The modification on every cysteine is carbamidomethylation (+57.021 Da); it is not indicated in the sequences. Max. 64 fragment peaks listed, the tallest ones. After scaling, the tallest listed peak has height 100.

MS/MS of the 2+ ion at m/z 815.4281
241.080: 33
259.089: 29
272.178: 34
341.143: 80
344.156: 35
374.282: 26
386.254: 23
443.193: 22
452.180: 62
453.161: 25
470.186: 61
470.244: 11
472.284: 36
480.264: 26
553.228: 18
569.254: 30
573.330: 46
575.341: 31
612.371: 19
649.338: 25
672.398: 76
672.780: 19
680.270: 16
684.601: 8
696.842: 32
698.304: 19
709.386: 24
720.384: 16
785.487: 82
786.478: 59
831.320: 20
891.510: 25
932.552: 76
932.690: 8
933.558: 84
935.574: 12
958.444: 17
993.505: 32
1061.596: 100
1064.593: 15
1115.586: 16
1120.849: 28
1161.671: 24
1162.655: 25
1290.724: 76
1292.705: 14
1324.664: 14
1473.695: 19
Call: [Delta:H(2)C(2)]-EGQEVEFLVTSLPR (0.90)
Modified residues: an acetaldehyde adduct on the N-terminus
Monoisotopic mass: 1628.8410 Da
From protein: Laminin subunit beta-2 (Lamb2, Q61292)
Location: 607-620
Species: Mus musculus
Matched peaks:
472.284	y4
573.330	y5
672.398	y6
785.487	y7
932.552	y8
1061.596	y9
709.386	y12^2
341.143	b3
470.186	b4
569.254	b5
698.304	b6
958.444	b8
452.180	b4-H2O
453.161	b4-NH3
933.558	y8 isotope

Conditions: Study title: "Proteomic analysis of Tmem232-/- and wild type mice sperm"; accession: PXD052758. The sample originates from Mus musculus. Conditions of this sample: material: sperm from caudal epididymis; time: 8 weeks old; multiplexed genotypes: Tmem232 knockout and wild type. Protease used: trypsin. Recorded on timsTOF Pro. Fragment peaks have been charge-reduced to 1+ wherever their charge could be determined.